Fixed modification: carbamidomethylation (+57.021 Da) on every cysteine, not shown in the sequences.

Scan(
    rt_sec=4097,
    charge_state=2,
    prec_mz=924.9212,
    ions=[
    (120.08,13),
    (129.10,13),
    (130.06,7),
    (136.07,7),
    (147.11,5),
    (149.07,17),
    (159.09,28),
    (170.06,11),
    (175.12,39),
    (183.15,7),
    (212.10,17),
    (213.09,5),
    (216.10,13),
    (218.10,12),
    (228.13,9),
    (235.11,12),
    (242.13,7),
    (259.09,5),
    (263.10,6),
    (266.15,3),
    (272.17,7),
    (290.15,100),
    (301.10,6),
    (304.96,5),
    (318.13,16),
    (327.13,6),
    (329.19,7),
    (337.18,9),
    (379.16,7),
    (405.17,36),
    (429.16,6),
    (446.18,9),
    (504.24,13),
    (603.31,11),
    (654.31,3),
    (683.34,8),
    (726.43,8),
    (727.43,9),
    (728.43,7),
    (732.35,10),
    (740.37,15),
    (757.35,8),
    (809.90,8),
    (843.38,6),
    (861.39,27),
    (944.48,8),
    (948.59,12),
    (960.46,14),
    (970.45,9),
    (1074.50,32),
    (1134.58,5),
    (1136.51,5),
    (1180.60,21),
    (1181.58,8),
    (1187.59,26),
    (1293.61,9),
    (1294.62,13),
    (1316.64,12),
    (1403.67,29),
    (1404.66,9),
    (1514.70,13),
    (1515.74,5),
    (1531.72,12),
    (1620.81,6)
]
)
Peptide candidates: {"WMQSELNVEEVVN[Deamidated]DR": "99%"}
Molecular formula: C78H121N21O29S | Share of listed intensity explained: 58% | Bonds covered: 13 of 14 | Source protein: Protein MIX23 (Mix23, Q8R3Q6) | Residues: 111-125 | Neutral mass: 1847.828 Da | Order not shown by the fragments: W1-M2
Interpreted peaks: 159.09 = W immonium | 175.12 = y1+ | 216.10 = int. QS | 228.13 = int. LN | 259.09 = int. EE | 290.15 = y2+ | 318.13 = b2+ | 405.17 = y3+ | 429.16 = b3-NH3+ | 446.18 = b3+ | 504.24 = y4+ | 603.31 = y5+ | 732.35 = y6+ | 757.35 = y13-H2O++ | 843.38 = y7-H2O+ | 861.39 = y7+ | 960.46 = y8+ | 970.45 = b8-H2O+ | 1074.50 = y9+ | 1187.59 = y10+ | 1316.64 = y11+ | 1403.67 = y12+ | 1514.70 = y13-NH3+ | 1531.72 = y13+

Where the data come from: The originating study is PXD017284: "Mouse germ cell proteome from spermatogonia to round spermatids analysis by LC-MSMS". Material from Mus musculus was analysed. Conditions of this sample: material: male germ cells; time: round spermatids; fraction: fraction 1. Enzyme used for proteolysis: trypsin. Setup: Q Exactive HF, HCD.